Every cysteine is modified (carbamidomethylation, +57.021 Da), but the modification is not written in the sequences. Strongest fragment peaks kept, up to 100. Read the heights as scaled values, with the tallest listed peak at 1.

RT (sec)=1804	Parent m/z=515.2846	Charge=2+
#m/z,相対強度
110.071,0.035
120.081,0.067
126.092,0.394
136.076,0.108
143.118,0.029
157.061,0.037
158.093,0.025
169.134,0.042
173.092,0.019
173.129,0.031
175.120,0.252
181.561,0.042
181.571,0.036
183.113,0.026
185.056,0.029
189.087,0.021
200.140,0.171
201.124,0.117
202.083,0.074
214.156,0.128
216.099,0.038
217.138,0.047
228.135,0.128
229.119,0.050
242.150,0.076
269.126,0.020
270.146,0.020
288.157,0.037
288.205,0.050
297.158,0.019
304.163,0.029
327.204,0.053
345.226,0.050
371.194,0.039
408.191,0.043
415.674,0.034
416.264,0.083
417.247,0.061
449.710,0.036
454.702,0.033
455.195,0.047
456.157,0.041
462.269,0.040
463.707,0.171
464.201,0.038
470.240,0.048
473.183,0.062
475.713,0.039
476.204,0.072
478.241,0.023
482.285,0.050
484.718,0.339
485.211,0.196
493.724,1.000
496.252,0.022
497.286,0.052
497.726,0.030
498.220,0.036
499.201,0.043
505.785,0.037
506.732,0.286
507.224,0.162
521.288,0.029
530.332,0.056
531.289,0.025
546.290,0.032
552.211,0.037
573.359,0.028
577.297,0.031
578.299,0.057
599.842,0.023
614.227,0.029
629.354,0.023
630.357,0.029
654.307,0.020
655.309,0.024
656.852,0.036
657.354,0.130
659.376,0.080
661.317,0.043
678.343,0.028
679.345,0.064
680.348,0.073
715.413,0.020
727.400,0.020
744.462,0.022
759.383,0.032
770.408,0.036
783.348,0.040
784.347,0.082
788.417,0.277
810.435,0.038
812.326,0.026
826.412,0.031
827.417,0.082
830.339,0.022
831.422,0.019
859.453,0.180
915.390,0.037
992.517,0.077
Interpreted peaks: 126.09: K(ac)-NH3 immonium; 788.42: y6; 175.12: y1; 859.45: y7; 214.16: a2; 659.38: y5; 242.15: b2; 417.25: y3; 530.33: y4; 371.19: b3; 770.41: y6-H2O; 143.12: a1; 304.16: y2; 158.09: y1-NH3
Proposed peptide: K[Acetyl]AEEILER
Assignment confidence: near certain
Other possibilities: none close
Modified residues: acetylation on K1; Elemental formula: C44H76N12O16; Monoisotopic mass: 1028.5502 Da; Mass error: +4.3 ppm; Cleavages seen: 7 of 7; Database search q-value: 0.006; Termini: one end was not made by the enzyme

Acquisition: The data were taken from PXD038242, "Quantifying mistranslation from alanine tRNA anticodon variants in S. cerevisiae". The sample was taken from Saccharomyces cerevisiae. Digestion enzyme: trypsin. Acquisition: HCD on Orbitrap Eclipse.